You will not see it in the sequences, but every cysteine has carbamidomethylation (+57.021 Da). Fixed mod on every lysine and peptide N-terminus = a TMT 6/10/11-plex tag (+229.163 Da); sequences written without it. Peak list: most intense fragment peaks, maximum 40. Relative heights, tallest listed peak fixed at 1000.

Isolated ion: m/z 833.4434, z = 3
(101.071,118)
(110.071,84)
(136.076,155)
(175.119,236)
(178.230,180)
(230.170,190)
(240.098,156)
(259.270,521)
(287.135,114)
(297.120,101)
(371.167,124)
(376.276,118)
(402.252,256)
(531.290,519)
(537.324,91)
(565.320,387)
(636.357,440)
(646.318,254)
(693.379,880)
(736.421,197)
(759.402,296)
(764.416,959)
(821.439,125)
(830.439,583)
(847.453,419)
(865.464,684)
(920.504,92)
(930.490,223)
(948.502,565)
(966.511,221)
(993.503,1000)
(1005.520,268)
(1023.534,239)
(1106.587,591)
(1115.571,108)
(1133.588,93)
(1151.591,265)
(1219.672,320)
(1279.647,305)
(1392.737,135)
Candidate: TAYAGATTGQQLLYALDEQVR [0.99]
Mods: only the fixed ones
Elemental formula: C107[13C]4H177N28[15N]O36
Precursor mass error: +2.7 ppm
Share of listed intensity explained: 85%
Bond coverage: 17 of 20
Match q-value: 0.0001
From protein: Succinate dehydrogenase flavoprotein subunit (sdhA, P08065)
Location: 124-144
Protein's organism: Bacillus subtilis
Observed mass: 2497.308 Da
Order taken from the database: T1-A2, E18-V20
Peak assignments: 101.071 imm Q, 136.076 imm Y, 175.119 y1, 230.170 intact tag, 287.135 TGQ internal, 402.252 b2, 531.290 y4, 537.324 a3, 565.320 b3, 636.357 b4, 646.318 y5, 693.379 b5, 736.421 a6, 759.402 y6, 764.416 b6, 830.439 y7, 847.453 b7-H2O, 865.464 b7, 948.502 b8-H2O, 966.511 b8, 993.503 y8, 1005.520 b9-H2O, 1023.534 b9, 1106.587 y9, 1133.588 b10-H2O, 1151.591 b10, 1219.672 y10, 1279.647 b11, 1392.737 b12

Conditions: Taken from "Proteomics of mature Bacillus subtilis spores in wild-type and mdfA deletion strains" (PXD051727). The sample was taken from Bacillus subtilis PY79. Conditions of this sample: strain: PY79; material: mature spores; extract: high pH reversed-phase peptide fraction; fraction: 4. Enzyme used for proteolysis: trypsin. These spectra were measured on Orbitrap Fusion.